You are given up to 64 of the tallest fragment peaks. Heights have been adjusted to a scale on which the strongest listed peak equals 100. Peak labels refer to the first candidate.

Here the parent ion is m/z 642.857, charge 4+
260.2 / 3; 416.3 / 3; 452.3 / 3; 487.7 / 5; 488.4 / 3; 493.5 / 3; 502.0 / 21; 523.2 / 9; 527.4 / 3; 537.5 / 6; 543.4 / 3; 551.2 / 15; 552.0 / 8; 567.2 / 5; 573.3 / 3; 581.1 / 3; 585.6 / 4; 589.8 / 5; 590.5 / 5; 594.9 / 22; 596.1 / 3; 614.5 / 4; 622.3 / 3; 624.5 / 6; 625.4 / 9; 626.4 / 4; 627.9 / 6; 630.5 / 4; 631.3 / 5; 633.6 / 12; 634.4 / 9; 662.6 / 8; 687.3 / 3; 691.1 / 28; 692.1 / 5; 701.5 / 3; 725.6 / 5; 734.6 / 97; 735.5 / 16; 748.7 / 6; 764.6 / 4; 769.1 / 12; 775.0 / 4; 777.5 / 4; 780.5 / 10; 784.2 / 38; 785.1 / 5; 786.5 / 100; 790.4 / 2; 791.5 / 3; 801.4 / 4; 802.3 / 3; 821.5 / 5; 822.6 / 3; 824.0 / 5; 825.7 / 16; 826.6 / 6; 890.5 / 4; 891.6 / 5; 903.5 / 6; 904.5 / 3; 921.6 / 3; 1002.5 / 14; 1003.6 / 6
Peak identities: y(2) 260.2, y(12)²⁺ 662.6, y(13)²⁺ 691.1, y(14)²⁺ 734.6, y(15)²⁺ 784.2, y(15)³⁺ 523.2, y(17)²⁺ 890.5, y(22)³⁺ 786.5, b(8) 903.5, b(9) 1002.5, b(9)²⁺ 502.0, b(11)²⁺ 594.9, b(10)²⁺ or b(5)-H2O 551.2, b(8) 13C 904.5, b(9) 13C 1003.6
Call: VLLDKGYNVVSGGTDNHLVLVDLK, firm
PTMs: none; Molecular formula: C115H190N30O36; Theoretical neutral mass: 2567.3959 Da; Bonds covered: 8 of 23; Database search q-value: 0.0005; From protein: Serine hydroxymethyltransferase (CGI_10008707, K1QCY0); Precursor neutral mass: 2567.399 Da; Residues whose order the peaks leave open: V1-L2, L3-Y7, G13-D22, L23-K24

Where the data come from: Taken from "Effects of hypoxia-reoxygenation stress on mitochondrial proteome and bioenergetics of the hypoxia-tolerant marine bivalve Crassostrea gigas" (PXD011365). The sample was sourced from Magallana gigas. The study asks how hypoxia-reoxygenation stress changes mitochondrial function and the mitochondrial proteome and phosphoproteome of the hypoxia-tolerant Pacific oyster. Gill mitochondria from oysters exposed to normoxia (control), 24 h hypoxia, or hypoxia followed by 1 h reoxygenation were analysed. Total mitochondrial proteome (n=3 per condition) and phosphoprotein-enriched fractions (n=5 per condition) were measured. Conditions of this sample: material: gill mitochondria; extract: phosphoprotein-enriched mitochondrial proteins. Digestion protease: trypsin. MS2 resolution: low (0.5 m/z tolerance).